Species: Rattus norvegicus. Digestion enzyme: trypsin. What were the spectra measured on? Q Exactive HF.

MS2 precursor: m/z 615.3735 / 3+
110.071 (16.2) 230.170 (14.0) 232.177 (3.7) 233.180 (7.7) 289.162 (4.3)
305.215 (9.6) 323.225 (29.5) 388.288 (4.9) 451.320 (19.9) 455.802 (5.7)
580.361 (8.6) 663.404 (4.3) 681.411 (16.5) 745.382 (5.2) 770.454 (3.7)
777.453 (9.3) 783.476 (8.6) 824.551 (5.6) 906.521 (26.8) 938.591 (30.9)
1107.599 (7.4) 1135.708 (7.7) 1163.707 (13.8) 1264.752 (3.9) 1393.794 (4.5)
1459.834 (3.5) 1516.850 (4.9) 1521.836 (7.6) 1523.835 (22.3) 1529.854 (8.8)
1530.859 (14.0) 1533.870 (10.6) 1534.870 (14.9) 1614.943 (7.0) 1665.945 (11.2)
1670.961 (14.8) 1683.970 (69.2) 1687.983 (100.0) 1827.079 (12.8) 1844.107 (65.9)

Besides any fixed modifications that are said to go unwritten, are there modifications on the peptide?
Yes. Reportable: a TMTpro tag on the N-terminus, a TMTpro tag on K1 and a TMTpro tag on K8.

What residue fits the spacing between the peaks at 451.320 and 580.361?
The step is 129.041; glutamate (E) has residue mass 129.043 and matches it.

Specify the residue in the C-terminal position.
Lysine [K].

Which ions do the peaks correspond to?
451.320 y1 +K(tmtpro), 580.361 y2 +E, 681.411 y3 +T, 906.521 y5 +PQ, 1107.599 y7 +SN, 824.551 b2 +(tmtpro)-K(tmtpro)S, 938.591 b3 +N, 1163.707 b5 +PQ, 1264.752 b6 +T, 1393.794 b7 +E, 663.404 y3-H2O, 1135.708 a5, 1844.107 precursor, 305.215 whole tag

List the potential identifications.
(tmtpro)-K(tmtpro)SNPQTEK(tmtpro)
Probability: 99%

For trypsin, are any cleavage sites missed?
The missed-cleavage count is 1, with no cut after K1.

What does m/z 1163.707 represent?
The m/z 1163.707 peak is b5, meaning the first 5 residues (KSNPQ), charge 1+.

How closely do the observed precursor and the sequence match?
The error is +0.1 ppm relative to the theoretical m/z of 615.3734.